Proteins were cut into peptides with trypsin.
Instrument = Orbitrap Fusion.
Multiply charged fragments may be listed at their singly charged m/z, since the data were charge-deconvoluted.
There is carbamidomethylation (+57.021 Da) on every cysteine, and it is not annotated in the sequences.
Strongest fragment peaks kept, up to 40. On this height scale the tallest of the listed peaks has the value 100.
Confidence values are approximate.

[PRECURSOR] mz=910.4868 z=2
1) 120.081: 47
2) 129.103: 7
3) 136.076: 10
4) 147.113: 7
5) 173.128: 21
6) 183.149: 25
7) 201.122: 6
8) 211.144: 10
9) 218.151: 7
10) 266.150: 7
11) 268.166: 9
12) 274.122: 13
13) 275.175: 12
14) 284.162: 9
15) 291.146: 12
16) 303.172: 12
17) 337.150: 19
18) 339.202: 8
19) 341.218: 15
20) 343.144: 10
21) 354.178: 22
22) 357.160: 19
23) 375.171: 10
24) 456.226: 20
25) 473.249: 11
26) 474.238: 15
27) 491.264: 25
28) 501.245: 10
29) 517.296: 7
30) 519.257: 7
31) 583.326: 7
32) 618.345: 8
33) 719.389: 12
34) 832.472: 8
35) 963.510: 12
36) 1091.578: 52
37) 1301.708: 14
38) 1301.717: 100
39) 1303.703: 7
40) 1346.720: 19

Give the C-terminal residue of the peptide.
K, lysine.

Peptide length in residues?
It has 19 residues.

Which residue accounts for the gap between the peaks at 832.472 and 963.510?
The distance between the peaks is 131.038, which fits the residue mass of methionine (M), 131.040.

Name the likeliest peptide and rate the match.
SLGGGFPIGAMLTTGEIAK
ID confidence: 0.99

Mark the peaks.
147.113 [y1]; 218.151 [y2]; 517.296 [y5]; 618.345 [y6]; 719.389 [y7]; 832.472 [y8]; 963.510 [y9]; 1091.578 [y11]; 1301.717 [y13]; 201.122 [b2]; 519.257 [b6]; 129.103 [y1-H2O]; 473.249 [y9-H2O++]; 354.178 [b5-H2O]; 501.245 [b6-H2O]; 173.128 [a2]; 491.264 [a6]; 183.149 [int PI-CO]; 211.144 [int PI]; 268.166 [int PIG]; 339.202 [int PIGA]; 583.326 [int PIGAML]; 120.081 [imm(F)]